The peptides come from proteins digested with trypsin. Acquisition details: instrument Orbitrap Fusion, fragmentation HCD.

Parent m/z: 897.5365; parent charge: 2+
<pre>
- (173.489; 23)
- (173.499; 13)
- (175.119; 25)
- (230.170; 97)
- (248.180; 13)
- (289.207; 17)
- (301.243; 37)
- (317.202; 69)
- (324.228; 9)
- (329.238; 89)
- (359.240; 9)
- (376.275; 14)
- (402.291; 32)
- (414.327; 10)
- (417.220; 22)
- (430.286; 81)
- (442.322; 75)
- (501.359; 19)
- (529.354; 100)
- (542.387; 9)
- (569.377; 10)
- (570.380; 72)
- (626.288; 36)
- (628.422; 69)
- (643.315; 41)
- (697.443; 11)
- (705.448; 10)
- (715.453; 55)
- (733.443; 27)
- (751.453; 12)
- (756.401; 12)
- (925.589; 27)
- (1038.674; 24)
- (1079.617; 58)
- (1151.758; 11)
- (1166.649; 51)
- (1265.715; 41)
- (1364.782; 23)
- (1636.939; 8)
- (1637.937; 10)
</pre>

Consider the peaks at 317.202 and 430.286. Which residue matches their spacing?
The step is 113.084; leucine or isoleucine (L/I) has residue mass 113.084 and matches it.

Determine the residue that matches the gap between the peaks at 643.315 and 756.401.
A gap of 113.086 fits leucine or isoleucine (L/I), residue mass 113.084.

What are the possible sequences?
1. (+229.16)-SIVVSPILIPENQR | confident

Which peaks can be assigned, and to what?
{"175.12": "y1", "230.17": "tag ion", "289.21": "a1", "317.20": "b1", "324.23": "PIL internal", "402.29": "a2", "417.22": "y3", "430.29": "b2", "501.36": "a3", "529.35": "b3", "626.29": "y5-NH3", "628.42": "b4", "643.32": "y5", "697.44": "b5-H2O", "715.45": "b5", "756.40": "y6", "925.59": "b7", "1038.67": "b8", "1079.62": "y9", "1151.76": "b9", "1166.65": "y10", "1265.72": "y11", "1364.78": "y12"}

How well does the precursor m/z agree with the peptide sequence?
theoretical_mz=897.5380; error=-1.6 ppm.

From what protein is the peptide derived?
Cadherin-13 (CDH13, A0A8D0JU15), residues 150 to 163; it is shared, with other genes numbering 4.

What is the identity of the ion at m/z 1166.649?
Ion: y10. m/z: 1166.649. Corresponds to the last 10 residues (SPILIPENQR), charge 1+.

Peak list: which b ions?
b1, b2, b3, b4, b5, b7, b8 and b9.